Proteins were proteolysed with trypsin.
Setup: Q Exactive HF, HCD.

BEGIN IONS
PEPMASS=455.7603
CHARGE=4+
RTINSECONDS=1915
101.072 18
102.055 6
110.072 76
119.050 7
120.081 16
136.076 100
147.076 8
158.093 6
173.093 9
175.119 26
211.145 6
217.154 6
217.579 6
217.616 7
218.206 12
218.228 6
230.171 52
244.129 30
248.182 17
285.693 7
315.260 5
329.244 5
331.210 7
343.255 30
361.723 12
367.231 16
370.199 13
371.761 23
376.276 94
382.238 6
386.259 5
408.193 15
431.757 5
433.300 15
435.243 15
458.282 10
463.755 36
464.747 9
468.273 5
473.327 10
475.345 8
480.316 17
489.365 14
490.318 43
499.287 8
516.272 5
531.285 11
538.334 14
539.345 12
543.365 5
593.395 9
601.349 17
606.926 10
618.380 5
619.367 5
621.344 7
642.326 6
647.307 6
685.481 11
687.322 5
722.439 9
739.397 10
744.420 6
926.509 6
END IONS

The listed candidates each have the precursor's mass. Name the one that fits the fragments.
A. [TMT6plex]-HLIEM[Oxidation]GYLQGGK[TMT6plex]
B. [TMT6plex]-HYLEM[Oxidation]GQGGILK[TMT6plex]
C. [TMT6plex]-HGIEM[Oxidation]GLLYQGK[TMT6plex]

[TMT6plex]-HLIEM[Oxidation]GYLQGGK[TMT6plex], candidate A. Matched b and y ions: 13 for A, 3 for B and 4 for C.

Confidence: 0.99
Peak identities:
376.276  y_1
433.300  y_2
217.154  y_2(2+)
490.318  y_3
618.380  y_4
367.231  b_1
480.316  b_2
593.395  b_3
722.439  b_4
361.723  b_4(2+)
435.243  b_5(2+)
926.509  b_6
463.755  b_6(2+)
601.349  y_4-NH3
101.072  immonium Q
102.055  immonium E
110.072  immonium H
136.076  immonium Y
230.171  cleaved tag